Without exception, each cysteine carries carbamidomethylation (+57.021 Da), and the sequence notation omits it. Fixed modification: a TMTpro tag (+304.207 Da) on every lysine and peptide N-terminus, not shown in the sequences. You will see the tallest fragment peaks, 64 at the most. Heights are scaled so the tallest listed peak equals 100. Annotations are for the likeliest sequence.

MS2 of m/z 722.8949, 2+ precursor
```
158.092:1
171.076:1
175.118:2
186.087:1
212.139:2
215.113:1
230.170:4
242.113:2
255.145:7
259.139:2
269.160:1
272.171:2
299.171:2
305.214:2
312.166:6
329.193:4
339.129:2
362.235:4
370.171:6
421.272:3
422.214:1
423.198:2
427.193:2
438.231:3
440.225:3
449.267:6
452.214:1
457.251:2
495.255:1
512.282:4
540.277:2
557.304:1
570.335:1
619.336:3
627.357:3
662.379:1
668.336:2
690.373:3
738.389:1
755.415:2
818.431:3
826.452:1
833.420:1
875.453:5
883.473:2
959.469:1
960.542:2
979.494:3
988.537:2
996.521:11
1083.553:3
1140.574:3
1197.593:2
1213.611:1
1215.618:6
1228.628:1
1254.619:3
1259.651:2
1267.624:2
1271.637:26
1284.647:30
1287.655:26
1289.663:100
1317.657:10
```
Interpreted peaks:
- 158.092: y1-NH3
- 175.118: y1
- 242.113: internal P(+15.99)GA
- 255.145: y2-NH3
- 272.171: y2
- 299.171: internal QGL
- 305.214: tag ion
- 312.166: y3-NH3
- 329.193: y3
- 362.235: b1
- 370.171: internal P(+15.99)GAQ
- 421.272: a2
- 427.193: internal P(+15.99)GAQG
- 440.225: y4-NH3
- 449.267: b2
- 457.251: y4
- 540.277: internal P(+15.99)GAQGL
- 570.335: y5
- 619.336: b4
- 627.357: y6
- 662.379: a5
- 690.373: b5
- 738.389: y7-NH3
- 755.415: y7
- 818.431: b6
- 826.452: y8
- 875.453: b7
- 883.473: y9
- 960.542: a8
- 979.494: y10-NH3
- 988.537: b8
- 996.521: y10
- 1083.553: y11
Peptide: GSP(+15.99)GAQGLQGPR (90%)
Chemical formula: C54[13C]7H102N18[15N]2O20 | Calculated mass: 1443.7755 Da | Cleavages seen: 11 of 11 | Source protein: Collagen alpha-1(II) chain (Col2a1, P28481) | Location: 708-719 | Taxon: Mus musculus | Neutral mass: 1443.775 Da | Order not shown by the fragments: none

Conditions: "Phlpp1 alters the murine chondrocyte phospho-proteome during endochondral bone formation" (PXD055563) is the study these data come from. The sample is from Mus musculus. Sample conditions: material: chondrocytes; extract: total protein (unenriched); fraction: 08. Protease: trypsin. The data come from Orbitrap Fusion Lumos.